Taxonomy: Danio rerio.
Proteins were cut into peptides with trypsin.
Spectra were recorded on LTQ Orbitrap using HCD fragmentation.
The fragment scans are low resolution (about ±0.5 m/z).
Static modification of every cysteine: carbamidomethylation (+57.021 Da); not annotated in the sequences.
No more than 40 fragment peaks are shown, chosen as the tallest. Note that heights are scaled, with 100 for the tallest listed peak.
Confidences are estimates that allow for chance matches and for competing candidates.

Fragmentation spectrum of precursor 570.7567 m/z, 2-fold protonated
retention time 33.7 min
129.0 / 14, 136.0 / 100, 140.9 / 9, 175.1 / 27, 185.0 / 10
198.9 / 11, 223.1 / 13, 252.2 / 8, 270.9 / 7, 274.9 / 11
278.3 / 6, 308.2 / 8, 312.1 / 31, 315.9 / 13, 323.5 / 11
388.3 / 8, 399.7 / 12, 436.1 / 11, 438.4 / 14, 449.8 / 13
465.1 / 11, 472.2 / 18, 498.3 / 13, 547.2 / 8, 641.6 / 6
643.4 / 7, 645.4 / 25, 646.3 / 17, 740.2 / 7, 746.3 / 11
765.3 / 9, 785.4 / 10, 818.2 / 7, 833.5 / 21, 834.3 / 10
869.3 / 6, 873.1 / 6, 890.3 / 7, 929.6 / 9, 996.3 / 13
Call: GSYSTFGEHR 0.99
Modified residues: none
Molecular formula: C49H69N15O17
Intensity explained: 50%
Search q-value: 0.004
Protein: Alpha-2-macroglobulin (A2M, Q7SIH1)
Protein positions: 1060-1069
Measured neutral mass: 1139.499 Da
Cleavage: one end was not made by the enzyme
Stretches of unproven order: G1-S2, G7-E8
Peaks accounted for: 175.1 [y1], 312.1 [y2], 498.3 [y4], 645.4 [y5], 323.5 [y5²⁺], 746.3 [y6], 833.5 [y7], 996.3 [y8], 308.2 [b3], 643.4 [b6], 136.0 [Y immonium], 834.3 [y7 13C]